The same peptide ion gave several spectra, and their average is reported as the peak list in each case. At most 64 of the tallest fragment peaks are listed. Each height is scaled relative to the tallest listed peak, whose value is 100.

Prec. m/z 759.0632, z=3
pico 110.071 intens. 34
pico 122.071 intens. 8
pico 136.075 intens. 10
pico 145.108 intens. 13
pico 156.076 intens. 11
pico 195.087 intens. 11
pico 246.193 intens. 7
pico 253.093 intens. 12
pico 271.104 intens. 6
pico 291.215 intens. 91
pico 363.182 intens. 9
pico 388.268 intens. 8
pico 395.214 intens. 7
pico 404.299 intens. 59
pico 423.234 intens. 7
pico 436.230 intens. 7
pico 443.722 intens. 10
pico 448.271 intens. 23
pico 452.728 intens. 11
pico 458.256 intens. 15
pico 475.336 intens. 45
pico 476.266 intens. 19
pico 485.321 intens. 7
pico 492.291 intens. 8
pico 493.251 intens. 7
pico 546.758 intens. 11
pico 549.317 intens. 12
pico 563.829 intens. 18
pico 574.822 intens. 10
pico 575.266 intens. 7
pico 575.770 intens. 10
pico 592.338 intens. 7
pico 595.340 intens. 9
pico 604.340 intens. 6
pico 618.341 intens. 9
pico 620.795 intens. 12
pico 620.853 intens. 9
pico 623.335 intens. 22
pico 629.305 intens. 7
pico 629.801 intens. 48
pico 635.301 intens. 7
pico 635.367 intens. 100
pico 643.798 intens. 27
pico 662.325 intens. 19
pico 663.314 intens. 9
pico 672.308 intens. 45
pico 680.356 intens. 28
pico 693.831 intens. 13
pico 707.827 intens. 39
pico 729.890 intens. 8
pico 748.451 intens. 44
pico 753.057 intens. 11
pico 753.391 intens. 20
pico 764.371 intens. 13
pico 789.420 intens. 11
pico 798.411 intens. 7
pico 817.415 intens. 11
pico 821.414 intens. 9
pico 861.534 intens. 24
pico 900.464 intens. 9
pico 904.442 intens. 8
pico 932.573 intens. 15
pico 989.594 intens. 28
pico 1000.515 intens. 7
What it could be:
#1 [iTRAQ4plex]-MSIFGHSMGGHGALIC[Carbamidomethyl]ALK[iTRAQ4plex] (prob. 0.99)
Modified residues: an iTRAQ 4-plex tag on the N-terminus, carbamidomethylation on C16 and an iTRAQ 4-plex tag on K19 | Calculated mass: 2274.1679 Da | Intensity explained: 77% | Bonds covered: 18 of 18 | Residues the ladder does not order: none
Ions assigned: 110.071 -> imm. H, 145.108 -> whole tag, 195.087 -> internal GH, 291.215 -> y1, 363.182 -> b2, 404.299 -> y2, 443.722 -> b7-18^2+, 448.271 -> a3, 452.728 -> b7^2+, 458.256 -> b3-18, 475.336 -> y3, 476.266 -> b3, 546.758 -> b9^2+, 563.829 -> y9^2+, 575.266 -> b10^2+, 592.338 -> y10^2+, 595.340 -> a4, 618.341 -> y4-17, 620.853 -> y11^2+, 623.335 -> b4, 635.367 -> y4, 643.798 -> b11^2+, 672.308 -> b12^2+, 680.356 -> b5, 707.827 -> b13^2+, 729.890 -> y13^2+, 748.451 -> y5, 753.057 -> precursor-18^3+, 753.391 -> precursor-17^3+, 764.371 -> b14^2+, 789.420 -> a6, 798.411 -> y14^2+, 817.415 -> b6, 861.534 -> y6, 900.464 -> y16^2+, 904.442 -> b7, 932.573 -> y7, 989.594 -> y8, 1000.515 -> y18^2+

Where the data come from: Origin (species): Plasmodium falciparum. Fragmentation used: HCD.